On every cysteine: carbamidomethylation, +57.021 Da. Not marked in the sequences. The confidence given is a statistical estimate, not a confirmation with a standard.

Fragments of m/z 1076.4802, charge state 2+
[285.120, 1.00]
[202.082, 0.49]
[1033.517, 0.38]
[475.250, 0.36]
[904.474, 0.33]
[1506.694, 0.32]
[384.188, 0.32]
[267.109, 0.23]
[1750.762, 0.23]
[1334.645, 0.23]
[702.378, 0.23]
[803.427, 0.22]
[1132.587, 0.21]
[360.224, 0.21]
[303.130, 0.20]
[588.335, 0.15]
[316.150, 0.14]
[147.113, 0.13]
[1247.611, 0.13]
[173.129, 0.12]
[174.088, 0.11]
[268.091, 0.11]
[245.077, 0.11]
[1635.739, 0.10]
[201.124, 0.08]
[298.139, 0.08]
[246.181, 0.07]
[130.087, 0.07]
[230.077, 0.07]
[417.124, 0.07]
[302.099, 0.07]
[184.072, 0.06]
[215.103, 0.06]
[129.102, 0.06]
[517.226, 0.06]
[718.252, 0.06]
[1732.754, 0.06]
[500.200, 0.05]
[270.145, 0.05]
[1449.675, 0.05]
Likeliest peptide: NSTVDEGDSDVETTNIDNVK
Probability: 0.90
Modifications: none
Elemental formula: C85H138N24O41
Monoisotopic mass: 2150.9451 Da
Precursor mass error: +0.3 ppm
Backbone bonds with an ion: 18 of 19
Stretches of unproven order: N1-S2
Matched peaks:
147.11 y1
246.18 y2
360.22 y3
475.25 y4
588.34 y5
702.38 y6
803.43 y7
904.47 y8
1033.52 y9
1132.59 y10
1247.61 y11
1334.65 y12
1449.68 y13
1506.69 y14
1635.74 y15
1750.76 y16
202.08 b2
303.13 b3
517.23 b5
129.10 y1-H2O
130.09 y1-NH3
1732.75 y16-H2O
184.07 b2-H2O
285.12 b3-H2O
384.19 b4-H2O
500.20 b5-NH3
174.09 a2
173.13 int(TV-CO)
201.12 int(TV)
215.10 int(VD)
230.08 int(DN)
245.08 int(DE)
298.14 int(TVD-H2O)
302.10 int(DEG)
316.15 int(TVD)
417.12 int(DEGD)

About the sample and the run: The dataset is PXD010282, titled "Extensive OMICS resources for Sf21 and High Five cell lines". Species listed for the study: Spodoptera frugiperda and Trichoplusia ni. Conditions of this sample: strain: Sf21; material: cells; extract: tryptic peptides, high pH reversed-phase prefractionated; method: MaxQuant Andromeda peak list, HCD FTMS. The peptides come from proteins digested with trypsin. Peaks come from MaxQuant's processed lists, in which most multiply charged fragments are given as 1+.